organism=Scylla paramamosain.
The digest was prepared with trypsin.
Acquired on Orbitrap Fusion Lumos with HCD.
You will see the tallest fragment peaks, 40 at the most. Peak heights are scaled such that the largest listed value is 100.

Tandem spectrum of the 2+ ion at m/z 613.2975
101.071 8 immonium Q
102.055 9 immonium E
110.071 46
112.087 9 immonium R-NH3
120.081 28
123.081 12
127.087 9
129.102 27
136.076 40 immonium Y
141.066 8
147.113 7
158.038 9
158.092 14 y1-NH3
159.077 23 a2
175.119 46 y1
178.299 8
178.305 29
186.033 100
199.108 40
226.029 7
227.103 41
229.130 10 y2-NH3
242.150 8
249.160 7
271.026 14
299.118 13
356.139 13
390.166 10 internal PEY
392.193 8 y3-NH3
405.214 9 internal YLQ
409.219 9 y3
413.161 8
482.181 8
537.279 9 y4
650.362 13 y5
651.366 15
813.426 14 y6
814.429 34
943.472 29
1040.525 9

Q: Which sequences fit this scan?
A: DAPEYLQYAR
Estimated probability: 99%
Not ruled out: none

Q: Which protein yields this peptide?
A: Uncharacterized protein (O3P69_014359, A0AAW0TDI3), residues 779 to 788.

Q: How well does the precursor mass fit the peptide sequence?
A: The theoretical m/z is 613.2960, which gives an error of +2.4 ppm.

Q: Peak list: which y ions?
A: y1, y3, y4, y5 and y6.

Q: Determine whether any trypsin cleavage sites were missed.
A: No.